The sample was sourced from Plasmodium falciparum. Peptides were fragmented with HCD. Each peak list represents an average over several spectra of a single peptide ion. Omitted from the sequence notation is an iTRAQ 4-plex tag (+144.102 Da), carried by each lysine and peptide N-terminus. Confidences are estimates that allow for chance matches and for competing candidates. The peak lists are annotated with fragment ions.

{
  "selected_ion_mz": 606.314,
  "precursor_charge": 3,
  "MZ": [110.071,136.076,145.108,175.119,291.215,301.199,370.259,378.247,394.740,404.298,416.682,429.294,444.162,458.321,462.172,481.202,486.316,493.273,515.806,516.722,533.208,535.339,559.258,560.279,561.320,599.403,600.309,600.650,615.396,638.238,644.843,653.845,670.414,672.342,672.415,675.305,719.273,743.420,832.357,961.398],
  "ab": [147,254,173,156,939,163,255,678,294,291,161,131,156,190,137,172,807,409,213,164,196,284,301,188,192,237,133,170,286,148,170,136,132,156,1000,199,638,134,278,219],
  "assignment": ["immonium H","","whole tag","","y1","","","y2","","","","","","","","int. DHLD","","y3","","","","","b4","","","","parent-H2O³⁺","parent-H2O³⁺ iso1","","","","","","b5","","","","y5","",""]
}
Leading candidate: GNNELSSLDHLDSK (90%)
Elemental formula: C70[13C]6H125N21[15N]2O28
Monoisotopic mass: 1815.9206 Da
Matched intensity: 31%
Stretches of unproven order: G1-E4, S6-D9, H10-L11